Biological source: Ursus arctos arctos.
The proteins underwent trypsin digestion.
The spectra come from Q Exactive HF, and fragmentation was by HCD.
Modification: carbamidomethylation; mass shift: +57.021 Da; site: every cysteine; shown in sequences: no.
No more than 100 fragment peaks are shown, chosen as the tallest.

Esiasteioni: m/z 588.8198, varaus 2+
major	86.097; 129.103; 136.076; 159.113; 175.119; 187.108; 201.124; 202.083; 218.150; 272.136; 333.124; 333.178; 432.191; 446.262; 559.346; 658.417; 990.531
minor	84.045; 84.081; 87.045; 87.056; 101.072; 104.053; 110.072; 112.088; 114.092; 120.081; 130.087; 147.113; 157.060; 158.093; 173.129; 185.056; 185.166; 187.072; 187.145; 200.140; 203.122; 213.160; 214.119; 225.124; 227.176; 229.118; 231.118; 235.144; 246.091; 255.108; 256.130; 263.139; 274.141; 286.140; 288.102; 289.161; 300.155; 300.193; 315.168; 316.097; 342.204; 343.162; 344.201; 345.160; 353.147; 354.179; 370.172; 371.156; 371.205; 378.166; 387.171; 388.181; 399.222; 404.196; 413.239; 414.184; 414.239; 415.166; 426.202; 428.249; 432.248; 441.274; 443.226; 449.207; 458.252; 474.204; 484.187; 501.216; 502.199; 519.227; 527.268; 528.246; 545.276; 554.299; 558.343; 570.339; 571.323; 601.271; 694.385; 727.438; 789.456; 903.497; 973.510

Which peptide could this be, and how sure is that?
SVSNMVIIDAK (prob. 0.99)

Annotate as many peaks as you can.
y1 147.113, y2 218.150, y3 333.178, y4 446.262, y5 559.346, y6 658.417, y7 789.456, y8 903.497, y9 990.531, b2 187.108, b3 274.141, b4 388.181, b5 519.227, y1-H2O 129.103, y1-NH3 130.087, y2-H2O 200.140, y2-NH3 201.124, y3-H2O 315.168, y4-H2O 428.249, y9-NH3 973.510, b3-H2O 256.130, b4-H2O 370.172, b4-NH3 371.156, b5-H2O 501.216, b5-NH3 502.199, b6-NH3 601.271, a2 159.113, VI-CO internal 185.166, DA internal 187.072, SN internal 202.083, MV-CO internal 203.122, VI internal 213.160, II internal 227.176, ID internal 229.118, MV internal 231.118, NM internal 246.091, IDA internal 300.155, SNM internal 333.124, IID internal 342.204, MVI internal 344.201, NMV internal 345.160, IIDA internal 413.239, VSNM internal 432.191, VIID internal 441.274, immonium K-NH3 84.081, immonium L/I 86.097, immonium N 87.056, immonium M 104.053

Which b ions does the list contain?
b2, b3, b4 and b5.